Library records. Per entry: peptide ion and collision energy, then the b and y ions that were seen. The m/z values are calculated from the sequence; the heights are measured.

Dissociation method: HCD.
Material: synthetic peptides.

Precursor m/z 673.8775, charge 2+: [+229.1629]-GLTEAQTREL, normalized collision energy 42
132.102 6 y1
261.145 2 y2
287.192 38 b1
400.276 33 b2
417.246 10 y3
501.323 32 b3
518.293 12 y4
543.809 23 b8^2
608.330 9 b9^2
630.366 100 b4
646.352 6 y5
701.403 57 b5
717.389 35 y6
829.462 35 b6
846.432 9 y7
930.509 10 b7
947.479 22 y8
1060.563 7 y9

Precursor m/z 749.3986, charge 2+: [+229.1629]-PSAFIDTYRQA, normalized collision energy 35
218.114 5 y2
374.215 7 y3
414.255 17 b2
485.292 23 b3
537.278 7 y4
632.361 35 b4
638.326 100 y5
640.845 29 b9^2
704.875 7 b10^2
745.445 19 b5
753.353 7 y6
860.472 79 b6
866.437 9 y7
961.519 19 b7
1013.505 11 y8
1084.542 11 y9
1124.583 8 b8
1171.574 9 y10

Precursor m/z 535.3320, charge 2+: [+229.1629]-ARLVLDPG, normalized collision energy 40
173.092 10 y2
288.119 2 y3
335.234 2 b4^2
391.776 3 b5^2
449.290 100 b6^2
669.461 1 b4
897.572 4 b6

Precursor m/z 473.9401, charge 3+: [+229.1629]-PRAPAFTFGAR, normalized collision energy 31
175.119 89 y1
225.627 4 y4^2
242.166 55 b2^2
246.156 5 y2
276.150 4 y5^2
277.684 25 b3^2
303.178 26 y3
326.211 7 b4^2
361.729 21 b5^2
433.730 6 y8^2
435.263 31 b6^2
450.246 59 y4
485.787 39 b7^2
551.294 78 y5
559.321 23 b8^2
587.832 100 b9^2
623.351 53 b10^2
698.362 45 y6
722.451 9 b5
769.399 23 y7
866.452 50 y8
869.519 10 b6
937.489 16 y9
970.567 12 b7

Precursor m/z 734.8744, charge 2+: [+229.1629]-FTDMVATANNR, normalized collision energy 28
175.119 19 y1
289.162 3 y2
377.239 37 b1
474.242 5 y4
478.286 13 b2
575.290 7 y5
593.313 100 b3
646.327 15 y6
724.354 23 b4
745.395 11 y7
823.422 29 b5
876.436 92 y8
894.459 23 b6
991.463 13 y9
995.507 11 b7
1066.544 7 b8
1092.510 32 y10
1180.587 9 b9
1294.630 12 b10

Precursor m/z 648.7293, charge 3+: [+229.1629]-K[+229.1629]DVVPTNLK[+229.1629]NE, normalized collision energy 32
262.103 2 y2
294.218 3 b1^2
351.731 100 b2^2
401.265 74 b3^2
450.800 91 b4^2
499.326 5 b5^2
522.798 17 y7^2
549.850 8 b6^2
572.332 2 y8^2
587.428 2 b1
606.871 10 b7^2
619.361 15 y3
663.413 6 b8^2
702.455 9 b2
732.445 8 y4
801.523 12 b3
846.488 9 y5
900.592 19 b4
947.536 7 y6
1044.589 46 y7
1098.692 1 b6
1143.657 5 y8
1212.735 1 b7
1242.725 4 y9

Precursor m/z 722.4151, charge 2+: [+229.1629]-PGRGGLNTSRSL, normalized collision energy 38
219.134 14 y2
375.235 5 y3
384.244 5 b2
441.261 5 b7^2
462.267 10 y4
491.785 5 b8^2
535.301 10 b9^2
540.346 19 b3
563.315 5 y5
613.352 100 b10^2
656.868 62 b11^2
677.358 10 y6
847.463 5 y8
881.515 5 b7
904.485 29 y9
1069.595 10 b9

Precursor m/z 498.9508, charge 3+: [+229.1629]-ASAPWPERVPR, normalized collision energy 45
175.119 20 y1
264.174 5 y4^2
272.172 17 y2
301.207 11 b1
371.240 9 y3
377.222 6 y6^2
388.239 47 b2
459.276 100 b3
470.262 1 y7^2
518.788 5 y8^2
527.341 2 y4
554.307 2 y9^2
556.329 5 b4
562.806 1 b8^2
597.823 2 y10^2
742.409 4 b5
753.437 7 y6
939.516 1 y7
1036.569 2 y8